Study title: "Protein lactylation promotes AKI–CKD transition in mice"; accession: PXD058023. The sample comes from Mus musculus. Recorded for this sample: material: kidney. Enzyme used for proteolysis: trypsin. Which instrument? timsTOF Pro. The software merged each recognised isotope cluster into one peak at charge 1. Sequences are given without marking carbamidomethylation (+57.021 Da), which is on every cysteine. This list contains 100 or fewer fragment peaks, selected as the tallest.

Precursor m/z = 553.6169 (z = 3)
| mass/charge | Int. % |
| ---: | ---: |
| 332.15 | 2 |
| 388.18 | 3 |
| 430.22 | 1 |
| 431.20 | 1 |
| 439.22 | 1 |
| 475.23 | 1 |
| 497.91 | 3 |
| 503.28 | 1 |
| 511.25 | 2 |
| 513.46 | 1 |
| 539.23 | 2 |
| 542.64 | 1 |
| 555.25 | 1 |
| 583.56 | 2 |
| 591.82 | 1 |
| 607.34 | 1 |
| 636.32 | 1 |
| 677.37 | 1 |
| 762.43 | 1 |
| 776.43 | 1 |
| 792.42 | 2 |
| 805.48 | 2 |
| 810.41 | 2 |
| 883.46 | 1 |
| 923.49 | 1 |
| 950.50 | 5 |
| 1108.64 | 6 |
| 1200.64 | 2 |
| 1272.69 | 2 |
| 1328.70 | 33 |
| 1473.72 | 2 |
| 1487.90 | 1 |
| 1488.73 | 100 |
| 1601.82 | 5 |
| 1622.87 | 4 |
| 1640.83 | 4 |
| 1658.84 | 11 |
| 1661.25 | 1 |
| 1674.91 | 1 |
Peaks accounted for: 591.82 is y10-H2O²⁺, 677.37 is y5, 776.43 is y6, 950.50 is y8, 1200.64 is y10, 1328.70 is y12, 1488.73 is y13, 1601.82 is y14, 1658.84 is prec
Hits: {"GLCGAIHSSVAK[Lactyl]QMK": 0.65, "GLCGAIHSSVAKQMK[Lactyl]": 0.10, "other": 0.25}
The peaks do not settle the modification site.
Measured neutral mass: 1657.829 Da